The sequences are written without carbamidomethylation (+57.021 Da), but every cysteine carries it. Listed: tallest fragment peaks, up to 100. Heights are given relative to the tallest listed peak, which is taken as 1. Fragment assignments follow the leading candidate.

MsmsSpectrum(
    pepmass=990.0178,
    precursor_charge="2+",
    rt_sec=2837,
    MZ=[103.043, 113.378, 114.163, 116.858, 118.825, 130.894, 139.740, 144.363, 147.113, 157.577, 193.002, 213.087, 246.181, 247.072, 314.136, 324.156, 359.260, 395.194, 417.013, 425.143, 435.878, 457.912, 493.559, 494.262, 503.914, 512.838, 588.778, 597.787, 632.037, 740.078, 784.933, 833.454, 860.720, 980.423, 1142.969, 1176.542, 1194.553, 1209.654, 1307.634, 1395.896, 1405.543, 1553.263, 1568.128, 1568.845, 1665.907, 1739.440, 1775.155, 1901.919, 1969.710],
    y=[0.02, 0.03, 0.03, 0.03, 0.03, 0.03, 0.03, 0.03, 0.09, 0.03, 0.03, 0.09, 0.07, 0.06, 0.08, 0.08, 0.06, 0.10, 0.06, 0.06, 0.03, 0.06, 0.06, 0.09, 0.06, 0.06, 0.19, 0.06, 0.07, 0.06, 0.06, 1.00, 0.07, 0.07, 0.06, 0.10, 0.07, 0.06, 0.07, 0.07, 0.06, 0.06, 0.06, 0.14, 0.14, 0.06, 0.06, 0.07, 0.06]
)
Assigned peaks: 833.45 (y15++), 1568.85 (y14), 1665.91 (y15), 395.19 (internal PPEA), 213.09 (b2), 494.26 (internal PPEAV), 147.11 (y1), 314.14 (b3), 324.16 (internal PPE), 246.18 (y2), 784.93 (y14++), 359.26 (y3)
Matches:
* DPTPPEAVQNEDLTLLVK (90%)
Modifications: none; Theoretical neutral mass: 1978.0259 Da; Precursor mass error: -2.4 ppm; Matched intensity: 49%

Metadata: Fragmentation: HCD. Origin: chemical peptide synthesis.